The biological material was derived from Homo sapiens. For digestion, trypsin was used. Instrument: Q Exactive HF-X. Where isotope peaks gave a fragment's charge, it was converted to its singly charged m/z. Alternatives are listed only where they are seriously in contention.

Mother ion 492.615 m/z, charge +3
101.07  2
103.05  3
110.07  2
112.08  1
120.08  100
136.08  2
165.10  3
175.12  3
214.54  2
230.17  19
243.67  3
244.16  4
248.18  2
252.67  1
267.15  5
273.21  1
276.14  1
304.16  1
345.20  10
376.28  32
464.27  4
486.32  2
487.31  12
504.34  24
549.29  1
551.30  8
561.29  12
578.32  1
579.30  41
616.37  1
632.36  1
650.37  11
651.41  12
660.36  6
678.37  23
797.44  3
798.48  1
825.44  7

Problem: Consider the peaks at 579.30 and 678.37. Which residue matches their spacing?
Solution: The interval measures 99.07 and matches valine (V), residue mass 99.07.

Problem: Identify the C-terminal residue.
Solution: It is lysine (K).

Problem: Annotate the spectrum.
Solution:
y(1) +K[+229.1629]: 376.28
y(2) +Q: 504.34
y(2) 2+: 252.67
y(3) +F: 651.41
y(4) +F: 798.48
b(1) +[+229.1629]-D: 345.20
b(3) +FS: 579.30
b(4) +V: 678.37
b(5) +F: 825.44
y(2)-H2O: 486.32
y(2)-NH3: 487.31
y(2)-NH3 2+: 244.16
b(3)-H2O: 561.29
b(4)-H2O: 660.36
a(2): 464.27
a(3): 551.30
a(4): 650.37
a(5): 797.44
int(FQ): 276.14
imm. Q: 101.07
imm. F: 120.08
whole tag: 230.17

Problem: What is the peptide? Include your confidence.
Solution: [+229.1629]-DFSVFFQK[+229.1629]
Estimated probability: 99%